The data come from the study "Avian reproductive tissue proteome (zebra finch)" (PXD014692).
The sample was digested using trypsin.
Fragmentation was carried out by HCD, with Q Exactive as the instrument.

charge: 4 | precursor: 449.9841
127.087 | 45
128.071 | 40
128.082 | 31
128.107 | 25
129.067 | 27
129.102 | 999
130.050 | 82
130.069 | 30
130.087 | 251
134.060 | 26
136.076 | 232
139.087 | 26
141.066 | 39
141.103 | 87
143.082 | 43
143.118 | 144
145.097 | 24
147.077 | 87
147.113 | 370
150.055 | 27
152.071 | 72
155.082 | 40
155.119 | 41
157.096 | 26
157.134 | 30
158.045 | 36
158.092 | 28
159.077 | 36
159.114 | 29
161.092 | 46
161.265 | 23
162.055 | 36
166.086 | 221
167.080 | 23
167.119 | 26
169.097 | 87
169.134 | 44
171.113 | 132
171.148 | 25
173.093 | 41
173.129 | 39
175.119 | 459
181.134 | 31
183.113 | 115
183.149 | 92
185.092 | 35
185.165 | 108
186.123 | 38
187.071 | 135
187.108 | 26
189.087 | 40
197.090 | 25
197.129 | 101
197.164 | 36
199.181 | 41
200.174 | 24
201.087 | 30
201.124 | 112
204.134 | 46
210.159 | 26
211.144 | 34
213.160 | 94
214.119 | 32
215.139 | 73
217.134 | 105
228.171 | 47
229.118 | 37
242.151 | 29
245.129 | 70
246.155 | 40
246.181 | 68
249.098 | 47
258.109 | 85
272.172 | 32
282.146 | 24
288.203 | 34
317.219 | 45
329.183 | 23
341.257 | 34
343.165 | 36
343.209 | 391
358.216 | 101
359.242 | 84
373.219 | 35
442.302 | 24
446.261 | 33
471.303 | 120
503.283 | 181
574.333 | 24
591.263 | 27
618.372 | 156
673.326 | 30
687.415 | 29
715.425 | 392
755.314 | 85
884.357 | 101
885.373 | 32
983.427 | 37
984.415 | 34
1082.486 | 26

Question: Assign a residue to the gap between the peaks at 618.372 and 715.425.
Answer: Between the peaks lies a gap of 97.053, matching proline (P), for which the residue mass is 97.053.

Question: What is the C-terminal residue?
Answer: Arginine, written R.

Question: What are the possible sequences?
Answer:
1) VM[Oxidation]QHENVEVPFKPAR | almost certain, 98%

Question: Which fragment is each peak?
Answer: [(175.119, "y1"), (246.155, "y2"), (343.209, "y3"), (471.303, "y4"), (618.372, "y5"), (715.425, "y6"), (358.216, "y6²⁺"), (272.172, "y7³⁺"), (755.314, "b6"), (983.427, "b8"), (1082.486, "b9"), (158.092, "y1-NH3"), (183.113, "b2-CH4SO")]

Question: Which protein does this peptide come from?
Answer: Cytoplasmic aconitate hydratase (ACO1, H0YTE6), residues 68 to 82.